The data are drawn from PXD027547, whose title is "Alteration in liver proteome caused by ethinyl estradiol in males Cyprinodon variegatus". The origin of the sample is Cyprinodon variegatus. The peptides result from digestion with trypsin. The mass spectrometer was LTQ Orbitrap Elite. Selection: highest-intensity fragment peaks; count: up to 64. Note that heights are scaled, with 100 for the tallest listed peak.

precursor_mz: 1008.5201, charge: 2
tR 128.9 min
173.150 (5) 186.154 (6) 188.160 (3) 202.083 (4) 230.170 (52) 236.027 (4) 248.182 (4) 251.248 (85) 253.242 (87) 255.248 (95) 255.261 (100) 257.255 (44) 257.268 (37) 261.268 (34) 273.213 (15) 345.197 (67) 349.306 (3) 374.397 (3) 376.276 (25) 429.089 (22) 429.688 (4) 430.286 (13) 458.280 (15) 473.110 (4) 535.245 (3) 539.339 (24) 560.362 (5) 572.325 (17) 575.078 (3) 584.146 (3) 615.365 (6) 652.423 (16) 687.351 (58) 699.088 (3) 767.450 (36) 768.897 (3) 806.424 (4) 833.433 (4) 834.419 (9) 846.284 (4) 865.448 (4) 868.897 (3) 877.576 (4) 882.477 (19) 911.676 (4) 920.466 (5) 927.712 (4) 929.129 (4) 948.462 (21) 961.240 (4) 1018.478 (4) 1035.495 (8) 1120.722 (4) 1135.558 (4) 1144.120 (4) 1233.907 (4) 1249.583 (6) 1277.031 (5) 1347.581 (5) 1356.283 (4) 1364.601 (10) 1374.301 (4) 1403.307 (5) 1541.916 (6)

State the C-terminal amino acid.
K, that is, lysine.

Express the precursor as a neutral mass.
2015.026 Da, found by subtracting 1.00728 from the m/z and multiplying the difference by 2.

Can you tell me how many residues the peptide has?
The peptide has 13 residues.

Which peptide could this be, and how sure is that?
[+229.1629]-DINDFNSVN[+0.9840]DIYK[+229.1629] [almost certain, 99%]

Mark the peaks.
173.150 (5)[none] 186.154 (6)[none] 188.160 (3)[none] 202.083 (4)[none] 230.170 (52)[cleaved tag] 236.027 (4)[none] 248.182 (4)[none] 251.248 (85)[none] 253.242 (87)[none] 255.248 (95)[none] 255.261 (100)[none] 257.255 (44)[none] 257.268 (37)[none] 261.268 (34)[none] 273.213 (15)[none] 345.197 (67)[b1+] 349.306 (3)[none] 374.397 (3)[none] 376.276 (25)[y1+] 429.089 (22)[none] 429.688 (4)[none] 430.286 (13)[a2+] 458.280 (15)[b2+] 473.110 (4)[none] 535.245 (3)[none] 539.339 (24)[y2+] 560.362 (5)[none] 572.325 (17)[b3+] 575.078 (3)[none] 584.146 (3)[none] 615.365 (6)[none] 652.423 (16)[y3+] 687.351 (58)[b4+] 699.088 (3)[none] 767.450 (36)[y4+] 768.897 (3)[none] 806.424 (4)[a5+] 833.433 (4)[none] 834.419 (9)[b5+] 846.284 (4)[none] 865.448 (4)[y5-NH3+] 868.897 (3)[none] 877.576 (4)[none] 882.477 (19)[y5+] 911.676 (4)[none] 920.466 (5)[a6+] 927.712 (4)[none] 929.129 (4)[none] 948.462 (21)[b6+] 961.240 (4)[none] 1018.478 (4)[none] 1035.495 (8)[b7+] 1120.722 (4)[none] 1135.558 (4)[none] 1144.120 (4)[none] 1233.907 (4)[none] 1249.583 (6)[b9+] 1277.031 (5)[none] 1347.581 (5)[b10-NH3+] 1356.283 (4)[none] 1364.601 (10)[none] 1374.301 (4)[none] 1403.307 (5)[none] 1541.916 (6)[none]

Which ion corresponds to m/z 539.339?
The m/z 539.339 peak is y2+, meaning the last 2 residues (YK), charge 1+.